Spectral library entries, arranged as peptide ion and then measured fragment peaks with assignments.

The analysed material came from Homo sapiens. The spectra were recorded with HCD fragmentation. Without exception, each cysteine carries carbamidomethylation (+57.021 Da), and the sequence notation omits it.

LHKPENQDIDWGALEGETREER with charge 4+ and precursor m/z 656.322
110.07 15 H immonium
120.08 8
129.10 10
136.08 9
159.09 23 W immonium
166.06 12
175.12 16 y1
201.12 8
205.10 7
223.16 9 a2
234.12 11
251.15 37 b2
266.16 6 internal-HK
304.16 22 y2
345.68 6 y5²⁺
425.20 12
438.71 16 y7²⁺
472.56 8
473.23 11 b8-NH3²⁺
481.74 32 b8²⁺
559.78 13 y9²⁺
584.23 8 internal-PENQD
595.30 15 y10²⁺
595.80 21 b10²⁺
607.78 7
623.81 100 y11²⁺
712.33 11
716.84 97 y12²⁺
740.36 12
774.36 97 y13²⁺
791.38 15 y20³⁺
830.90 29 y14²⁺
859.39 8 y7-NH3
888.41 23 y15²⁺
923.40 8
940.44 7
962.47 11 b8
1066.53 12
1122.52 7 y19²⁺
1190.58 9 b10
Assignment confidence: 99%

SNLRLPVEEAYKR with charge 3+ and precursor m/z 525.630
102.06 32 E immonium
110.07 21
120.08 23
129.10 26
136.08 33 Y immonium
147.11 11
169.13 12
175.12 47 y1
202.08 18 b2
235.12 14
251.10 27
269.16 12 y4²⁺
292.68 13 b5²⁺
303.21 12 y2
324.68 19 y5-H2O²⁺
332.69 12 b6-NH3²⁺
341.21 31 b6²⁺
376.74 20
389.20 18 y6-H2O²⁺
439.73 15
466.28 35 y3
471.27 24 b4
488.26 32
537.31 53 y4
556.36 13 a5
567.32 14 b5-NH3
584.35 90 b5
628.32 25 b11-NH3²⁺
630.86 12 y10²⁺
666.36 71 y5
687.40 38 y11²⁺
741.40 16
744.42 14 y12²⁺
752.48 17 a7
777.39 27 y6-H2O
780.47 41 b7
795.40 100 y6
894.47 17 y7
909.52 30 b8
975.51 16
Assignment confidence: 99%

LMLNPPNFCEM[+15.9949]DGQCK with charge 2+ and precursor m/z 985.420
110.07 8
120.08 17 F immonium
126.06 7
129.10 10 y1-H2O
136.08 9
138.05 11
147.11 8 y1
168.07 8
169.13 13
175.12 7
183.11 9
186.08 6
200.14 18 internal-LN-CO
204.09 10
217.14 22 a2
228.13 21 internal-LN
245.13 34 b2
307.14 11 y2
341.22 11
358.22 7 b3
359.18 9 internal-MLN
472.26 7 b4
492.22 13 y4
701.26 13 y11²⁺
717.79 45 y12-CH4SO²⁺
741.28 6 y12-NH3²⁺
749.79 100 y12²⁺
1007.36 11
1025.54 6
1043.36 7 y8
1092.47 10
1190.43 6 y9
1239.54 11
1337.52 14 y11-CH4SO
1352.63 7
1401.53 19 y11
1434.58 24 y12-CH4SO
1498.58 35 y12
1579.75 14
1580.75 15
Assignment confidence: 99%